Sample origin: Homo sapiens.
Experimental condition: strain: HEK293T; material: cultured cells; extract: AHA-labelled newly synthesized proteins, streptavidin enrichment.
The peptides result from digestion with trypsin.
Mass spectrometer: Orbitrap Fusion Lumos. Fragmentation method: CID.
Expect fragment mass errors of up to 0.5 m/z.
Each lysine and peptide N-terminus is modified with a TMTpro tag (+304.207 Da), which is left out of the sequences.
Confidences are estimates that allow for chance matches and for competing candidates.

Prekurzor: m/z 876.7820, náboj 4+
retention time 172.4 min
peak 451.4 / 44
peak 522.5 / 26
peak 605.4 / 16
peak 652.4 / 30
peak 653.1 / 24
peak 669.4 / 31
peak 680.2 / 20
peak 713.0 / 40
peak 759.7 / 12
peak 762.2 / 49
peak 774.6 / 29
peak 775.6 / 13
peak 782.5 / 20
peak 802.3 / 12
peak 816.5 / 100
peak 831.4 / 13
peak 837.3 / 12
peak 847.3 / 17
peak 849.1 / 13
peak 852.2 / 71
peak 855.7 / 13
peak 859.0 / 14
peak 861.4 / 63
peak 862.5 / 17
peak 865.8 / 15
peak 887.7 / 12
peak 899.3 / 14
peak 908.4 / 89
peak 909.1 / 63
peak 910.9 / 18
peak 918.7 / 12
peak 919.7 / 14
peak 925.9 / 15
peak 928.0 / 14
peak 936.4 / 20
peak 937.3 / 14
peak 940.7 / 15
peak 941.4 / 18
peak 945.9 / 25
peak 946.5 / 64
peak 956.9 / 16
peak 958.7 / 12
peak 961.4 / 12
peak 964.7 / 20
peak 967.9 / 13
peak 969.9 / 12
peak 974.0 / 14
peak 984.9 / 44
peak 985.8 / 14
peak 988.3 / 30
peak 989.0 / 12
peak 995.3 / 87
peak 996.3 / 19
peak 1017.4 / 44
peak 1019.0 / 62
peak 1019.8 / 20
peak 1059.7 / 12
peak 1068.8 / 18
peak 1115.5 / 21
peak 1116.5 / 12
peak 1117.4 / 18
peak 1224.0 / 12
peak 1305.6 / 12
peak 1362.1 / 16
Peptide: GQVLKDLKELVFYYLIM[Oxidation]AK (95%)
PTMs: oxidation on M17
Elemental formula: C141[13C]28H275N27[15N]8O40S
Monoisotopic mass: 3503.0983 Da
Bonds covered: 9 of 18
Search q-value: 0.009
Protein match: Alpha-2-macroglobulin (A2M, Q7SIH1)
Position in protein: 484-502
Taxon: Bos taurus
Explained peaks: 451.4 y1; 522.5 y2; 669.4 y3; 713.0 b11+++; 762.2 b12+++; 782.5 y4; 816.5 b13+++; 855.7 y11++; 908.4 b15+++; 995.3 b17+++; 1019.0 b18+++ or b10++; 1068.8 b11++; 1224.0 b13++; 1305.6 b14++; 1362.1 b15++